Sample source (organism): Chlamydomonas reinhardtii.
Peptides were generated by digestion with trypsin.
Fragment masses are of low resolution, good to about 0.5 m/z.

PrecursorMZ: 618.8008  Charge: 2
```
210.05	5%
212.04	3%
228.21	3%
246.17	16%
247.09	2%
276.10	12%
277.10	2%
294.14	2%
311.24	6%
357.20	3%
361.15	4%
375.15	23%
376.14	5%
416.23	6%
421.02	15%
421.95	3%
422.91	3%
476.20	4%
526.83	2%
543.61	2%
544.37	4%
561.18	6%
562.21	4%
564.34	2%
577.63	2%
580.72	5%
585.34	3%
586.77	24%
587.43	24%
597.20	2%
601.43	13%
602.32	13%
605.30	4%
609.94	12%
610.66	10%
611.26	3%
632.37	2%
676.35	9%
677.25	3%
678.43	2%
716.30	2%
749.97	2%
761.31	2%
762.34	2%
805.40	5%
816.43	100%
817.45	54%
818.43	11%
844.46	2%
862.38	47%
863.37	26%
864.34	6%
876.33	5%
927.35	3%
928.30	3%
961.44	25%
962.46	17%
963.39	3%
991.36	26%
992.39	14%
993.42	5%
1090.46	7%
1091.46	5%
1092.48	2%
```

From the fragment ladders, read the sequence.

Precursor m/z 618.8008 at 2+ works out to 1235.587 Da neutral mass.

Take water plus a proton (19.018) as the start and read the y series from the C-terminus:
y2 246.17: +227.15 = perhaps A + R, or K/Q + V, or L/I + N (order unknown)
y3 361.15: +114.98 = D
y4 476.20: +115.05 = D
y5 605.30: +129.10 = E
y6 676.35: +71.05 = A
y7 862.38: +186.03 = W
y8 961.44: +99.06 = V
Difference between MH+ and the last y ion: 275.15 = perhaps C(+57.02) + D, or F + K/Q, or K/Q + M(+15.99) (order unknown)

b ions read from the N-terminal end; the starting point is a proton (1.007):
b2 276.10: +275.09 = perhaps C(+57.02) + D, or F + K/Q, or K/Q + M(+15.99) (order unknown)
b3 375.15: +99.05 = V
b4 561.18: +186.03 = W
b5 632.37: +71.19 = A
b6 761.31: +128.94 = E
b7 876.33: +115.02 = D
b8 991.36: +115.03 = D
b9 1090.46: +99.10 = V
How far from the last b ion to MH+ minus water? 128.12 = K/Q

The steps fix <gap 275.09>VWAEDDV(K/Q), where a mass stands for residues that they leave open.

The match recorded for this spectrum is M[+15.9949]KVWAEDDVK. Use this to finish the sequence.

275.09 = M[+15.9949]K (calculated 275.130)
Whole peptide: calculated 1235.586 Da, measured 1235.587.

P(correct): 99%
Assignments: 228.21 -> y2-H2O | 246.17 -> y2 | 276.10 -> b2 | 357.20 -> b3-H2O | 361.15 -> y3 | 375.15 -> b3 | 376.14 -> b3 M+1 | 476.20 -> y4 | 544.37 -> b4-NH3 | 561.18 -> b4 | 605.30 -> y5 | 609.94 -> parent-H2O^2 | 632.37 -> b5 | 676.35 -> y6 | 677.25 -> y6 M+1 | 761.31 -> b6 | 862.38 -> y7 | 863.37 -> y7 M+1 | 876.33 -> b7 | 961.44 -> y8 | 962.46 -> y8 M+1 | 991.36 -> b8 | 992.39 -> b8 M+1 | 1090.46 -> b9 | 1091.46 -> b9 M+1